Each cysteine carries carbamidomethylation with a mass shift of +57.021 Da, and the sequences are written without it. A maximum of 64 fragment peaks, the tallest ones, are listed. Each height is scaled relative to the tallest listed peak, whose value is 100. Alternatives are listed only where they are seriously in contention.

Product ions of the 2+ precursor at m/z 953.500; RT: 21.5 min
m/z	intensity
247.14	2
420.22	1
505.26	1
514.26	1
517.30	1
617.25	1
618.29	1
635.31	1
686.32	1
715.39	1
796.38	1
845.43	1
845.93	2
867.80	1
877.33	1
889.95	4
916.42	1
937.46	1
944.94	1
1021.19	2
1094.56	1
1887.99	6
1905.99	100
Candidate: KYSAANGIEEKPISAEAK
Certainty: 60%
Runners-up: other, probability 40%
Marked peaks:
247.14	2	?
420.22	1	?
505.26	1	y5+
514.26	1	?
517.30	1	?
617.25	1	?
618.29	1	b6-NH3+
635.31	1	b6+
686.32	1	?
715.39	1	y7+
796.38	1	?
845.43	1	?
845.93	2	?
867.80	1	?
877.33	1	?
889.95	4	?
916.42	1	?
937.46	1	?
944.94	1	?
1021.19	2	?
1094.56	1	?
1887.99	6	?
1905.99	100	prec+

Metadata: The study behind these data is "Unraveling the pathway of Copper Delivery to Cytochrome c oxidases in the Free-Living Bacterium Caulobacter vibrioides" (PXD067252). Sample origin: Caulobacter vibrioides NA1000. The sample: strain: NA1000; material: whole cells. Proteins were digested with trypsin. Acquired on timsTOF Pro.